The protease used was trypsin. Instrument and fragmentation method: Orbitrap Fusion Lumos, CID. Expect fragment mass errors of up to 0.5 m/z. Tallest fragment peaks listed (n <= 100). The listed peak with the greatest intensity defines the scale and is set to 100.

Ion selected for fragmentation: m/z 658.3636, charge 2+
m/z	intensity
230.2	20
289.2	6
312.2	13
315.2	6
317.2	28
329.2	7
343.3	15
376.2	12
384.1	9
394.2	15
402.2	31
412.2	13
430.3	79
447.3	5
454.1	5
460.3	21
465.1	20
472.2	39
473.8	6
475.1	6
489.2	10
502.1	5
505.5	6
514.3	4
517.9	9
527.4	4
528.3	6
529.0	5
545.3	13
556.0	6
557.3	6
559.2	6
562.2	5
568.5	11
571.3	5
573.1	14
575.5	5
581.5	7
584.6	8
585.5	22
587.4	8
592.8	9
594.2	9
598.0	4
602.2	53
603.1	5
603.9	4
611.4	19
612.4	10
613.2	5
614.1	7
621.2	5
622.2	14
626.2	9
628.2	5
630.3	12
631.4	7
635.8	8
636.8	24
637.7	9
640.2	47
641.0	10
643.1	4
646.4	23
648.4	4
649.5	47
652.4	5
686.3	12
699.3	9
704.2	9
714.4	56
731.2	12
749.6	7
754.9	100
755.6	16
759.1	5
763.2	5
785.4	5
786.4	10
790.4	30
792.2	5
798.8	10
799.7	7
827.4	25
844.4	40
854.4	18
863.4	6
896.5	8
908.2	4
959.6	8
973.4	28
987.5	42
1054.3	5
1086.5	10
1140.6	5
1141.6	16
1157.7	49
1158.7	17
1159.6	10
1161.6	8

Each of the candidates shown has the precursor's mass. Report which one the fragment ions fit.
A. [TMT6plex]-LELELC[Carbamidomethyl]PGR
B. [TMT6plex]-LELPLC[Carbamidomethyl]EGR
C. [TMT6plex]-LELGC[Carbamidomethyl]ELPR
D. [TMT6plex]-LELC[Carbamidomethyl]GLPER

[TMT6plex]-LELELC[Carbamidomethyl]PGR, labeled A. Matches among the b and y ions: 13 for A, 8 for B, 8 for C and 9 for D.

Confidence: almost certain
Peak assignments: 714.4: b4 | 602.2: y5 | 649.5: prec-18(2+) | 987.5: b6 | 844.4: y7 | 472.2: b2 | 973.4: y8 | 827.4: b5 or y7-17 | 585.5: b3 | 1141.6: b8 | 343.3: b1 | 731.2: y6 | 489.2: y4 | 959.6: a6 | 329.2: y3 | 557.3: a3 | 315.2: a1 | 603.1: y5 13C